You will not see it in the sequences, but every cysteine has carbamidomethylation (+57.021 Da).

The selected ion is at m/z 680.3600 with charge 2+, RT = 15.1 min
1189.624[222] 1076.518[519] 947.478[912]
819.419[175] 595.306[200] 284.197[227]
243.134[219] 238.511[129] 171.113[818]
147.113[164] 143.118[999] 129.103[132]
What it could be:
1) AVLEGANKETAEK (90%)
Mods: none | Elemental formula: C57H98N16O22 | Calculated monoisotopic mass: 1358.7042 Da | Mass error: +0.9 ppm | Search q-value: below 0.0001 | Measured neutral mass: 1358.705 Da | Stretches of unproven order: A1-V2, G5-A6, N7-E12
Peak identities:
- y1-H2O, 129.103
- a2, 143.118
- y1, 147.113
- b2, 171.113
- int. LE, 243.134
- b3, 284.197
- y11(2+), 595.306
- y7, 819.419
- y9, 947.478
- y10, 1076.518

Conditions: The sample under study is from Microbacterium sp. Proteins separated briefly by SDS-PAGE, excised as polyacrylamide bands, trypsin-digested; peptides analysed by nanoLC-MS/MS on a Q Exactive HF with a 180-min gradient. The sample: strain: Viu2A. The sample was digested using trypsin. Acquired on Q Exactive HF.